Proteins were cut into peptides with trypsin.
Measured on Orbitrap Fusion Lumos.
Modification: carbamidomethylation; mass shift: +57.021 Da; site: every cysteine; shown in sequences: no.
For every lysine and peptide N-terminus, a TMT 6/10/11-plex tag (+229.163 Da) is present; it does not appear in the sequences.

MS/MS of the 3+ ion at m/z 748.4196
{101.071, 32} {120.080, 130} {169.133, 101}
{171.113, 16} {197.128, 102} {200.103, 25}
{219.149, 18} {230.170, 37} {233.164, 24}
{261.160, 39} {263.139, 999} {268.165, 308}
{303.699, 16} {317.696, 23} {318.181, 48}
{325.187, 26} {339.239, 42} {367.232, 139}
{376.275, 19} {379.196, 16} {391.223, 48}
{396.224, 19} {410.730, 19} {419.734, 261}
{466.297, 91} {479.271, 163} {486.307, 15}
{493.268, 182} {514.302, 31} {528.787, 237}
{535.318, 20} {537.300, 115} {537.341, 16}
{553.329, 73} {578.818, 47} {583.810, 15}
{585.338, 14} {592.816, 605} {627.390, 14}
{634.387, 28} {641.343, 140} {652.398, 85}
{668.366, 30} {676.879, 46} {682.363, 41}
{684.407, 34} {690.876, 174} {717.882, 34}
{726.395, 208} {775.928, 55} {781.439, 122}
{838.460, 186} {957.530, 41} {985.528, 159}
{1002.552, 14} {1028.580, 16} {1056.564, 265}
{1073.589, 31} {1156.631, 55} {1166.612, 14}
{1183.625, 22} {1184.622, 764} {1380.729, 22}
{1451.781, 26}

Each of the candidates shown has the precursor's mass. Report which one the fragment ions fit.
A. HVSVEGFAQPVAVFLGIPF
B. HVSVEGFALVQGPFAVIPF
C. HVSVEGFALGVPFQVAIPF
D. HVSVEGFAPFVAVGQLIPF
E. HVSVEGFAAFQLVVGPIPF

HVSVEGFAQPVAVFLGIPF, listed as A.

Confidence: 0.99
Identified fragments: y2 = 263.139, b9 = 1184.622, b9++ = 592.816, b3-H2O++ = 268.165, b8 = 1056.564, b6++ = 419.734, b8++ = 528.787, b12++ = 726.395, b6 = 838.460, b7++ = 493.268, b11++ = 690.876, b7 = 985.528, b10++ = 641.343, b1 = 367.232, imm. F = 120.080, b5 = 781.439, int(PV) = 197.128, int(PV-CO) = 169.133, b2 = 466.297, b4 = 652.398, b3 = 553.329, b13++ = 775.928, a9 = 1156.631, b5++ = 391.223, int(AVF) = 318.181, a7 = 957.530, b11-NH3++ = 682.363, int(FL) = 261.160, intact tag = 230.170, b12-NH3++ = 717.882, imm. Q = 101.071, int(PVAVF) = 514.302, b4-H2O = 634.387, b12 = 1451.781, int(QPV) = 325.187, int(AQ) = 200.103, int(FL-CO) = 233.164, b4-H2O++ = 317.696, b3-H2O = 535.318, int(AQPV) = 396.224, b6-H2O++ = 410.730, int(VA) = 171.113, b9-H2O++ = 583.810, b9-H2O = 1166.612, int(PVAVFL) = 627.390